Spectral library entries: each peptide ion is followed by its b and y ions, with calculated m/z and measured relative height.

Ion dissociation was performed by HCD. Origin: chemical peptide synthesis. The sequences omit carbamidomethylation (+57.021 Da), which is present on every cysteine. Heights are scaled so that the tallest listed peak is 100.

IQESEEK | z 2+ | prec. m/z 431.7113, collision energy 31
1) 147.113 100 y(1)
2) 276.155 18 y(2)
3) 621.273 61 y(5)
4) 749.331 28 y(6)

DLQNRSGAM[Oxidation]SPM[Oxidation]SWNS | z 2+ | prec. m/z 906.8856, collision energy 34
1) 220.093 39 y(2)
2) 229.118 22 b(2)
3) 357.177 11 b(3)
4) 406.172 13 y(3)
5) 495.227 9 b(9)²⁺
6) 538.743 8 b(10)²⁺
7) 627.321 55 b(5)
8) 660.787 18 b(12)²⁺
9) 714.353 17 b(6)
10) 737.292 38 y(6)
11) 771.374 30 b(7)
12) 824.324 8 y(7)
13) 842.411 71 b(8)
14) 989.447 75 b(9)
15) 1076.479 100 b(10)
16) 1320.567 13 b(12)
17) 1407.599 7 b(13)

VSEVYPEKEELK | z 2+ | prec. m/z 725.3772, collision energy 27
1) 147.113 10 y(1)
2) 187.108 10 b(2)
3) 260.197 19 y(2)
4) 316.150 47 b(3)
5) 389.239 3 y(3)
6) 415.219 27 b(4)
7) 436.740 7 y(7)²⁺
8) 518.271 16 y(8)²⁺
9) 518.282 16 y(4)
10) 567.806 11 y(9)²⁺
11) 578.282 9 b(5)
12) 595.782 1 b(10)²⁺
13) 632.327 20 y(10)²⁺
14) 646.377 6 y(5)
15) 675.335 1 b(6)
16) 675.843 41 y(11)²⁺
17) 775.420 3 y(6)
18) 804.377 1 b(7)
19) 872.472 100 y(7)
20) 932.472 1 b(8)
21) 1035.536 53 y(8)
22) 1061.515 2 b(9)
23) 1134.604 13 y(9)
24) 1190.558 11 b(10)
25) 1263.647 7 y(10)
26) 1303.642 5 b(11)
27) 1350.679 3 y(11)

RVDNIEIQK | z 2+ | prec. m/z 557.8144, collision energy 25
1) 147.113 41 y(1)
2) 256.177 2 b(2)
3) 259.153 1 y(4)²⁺
4) 275.171 31 y(2)
5) 299.669 3 b(5)²⁺
6) 364.190 14 b(6)²⁺
7) 371.204 22 b(3)
8) 388.255 29 y(3)
9) 420.732 11 b(7)²⁺
10) 484.762 3 b(8)²⁺
11) 485.247 8 b(4)
12) 517.298 6 y(4)
13) 598.331 22 b(5)
14) 727.373 100 b(6)
15) 744.425 16 y(6)
16) 840.457 78 b(7)
17) 958.520 1 y(8)
18) 968.516 58 b(8)

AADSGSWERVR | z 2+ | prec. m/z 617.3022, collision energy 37
1) 143.081 19 b(2)
2) 175.119 27 y(1)
3) 258.108 13 b(3)
4) 274.187 8 y(2)
5) 345.140 2 b(4)
6) 373.209 3 y(5)²⁺
7) 402.162 1 b(5)
8) 416.725 3 y(6)²⁺
9) 430.288 7 y(3)
10) 445.236 5 y(7)²⁺
11) 488.752 100 y(8)²⁺
12) 546.265 10 y(9)²⁺
13) 559.331 2 y(4)
14) 581.784 6 y(10)²⁺
15) 745.410 3 y(5)
16) 832.442 2 y(6)
17) 889.464 4 y(7)
18) 960.417 10 b(9)
19) 976.496 3 y(8)
20) 1059.485 2 b(10)
21) 1091.523 2 y(9)

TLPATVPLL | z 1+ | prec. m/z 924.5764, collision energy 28
1) 132.102 1 y(1)
2) 215.139 4 b(2)
3) 245.186 4 y(2)
4) 312.192 4 b(3)
5) 342.239 100 y(3)
6) 383.229 8 b(4)
7) 441.307 15 y(4)
8) 484.277 19 b(5)
9) 542.355 1 y(5)
10) 583.345 38 b(6)
11) 680.398 2 b(7)
12) 710.445 38 y(7)
13) 793.482 1 b(8)
14) 823.529 1 y(8)

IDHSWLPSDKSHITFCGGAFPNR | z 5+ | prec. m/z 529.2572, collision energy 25
1) 175.119 4 y(1)
2) 193.611 18 y(3)²⁺
3) 229.118 1 b(2)
4) 267.145 10 y(4)²⁺
5) 289.162 4 y(2)
6) 320.148 1 b(5)²⁺
7) 366.177 2 b(3)
8) 376.690 2 b(6)²⁺
9) 386.215 100 y(3)
10) 425.216 2 b(7)²⁺
11) 453.209 1 b(4)
12) 468.732 1 b(8)²⁺
13) 506.256 1 b(13)³⁺
14) 526.246 2 b(9)²⁺
15) 533.283 15 y(4)
16) 539.939 1 b(14)³⁺
17) 588.962 1 b(15)³⁺
18) 604.320 3 y(5)
19) 630.969 6 y(17)³⁺
20) 639.289 5 b(5)
21) 642.305 3 b(16)³⁺
22) 661.312 5 b(17)³⁺
23) 680.320 30 b(18)³⁺
24) 702.339 1 b(12)²⁺
25) 703.999 9 b(19)³⁺
26) 718.363 1 y(7)
27) 752.373 11 b(6)
28) 758.881 1 b(13)²⁺
29) 882.939 2 b(15)²⁺
30) 1019.976 8 b(18)²⁺
31) 1055.494 2 b(19)²⁺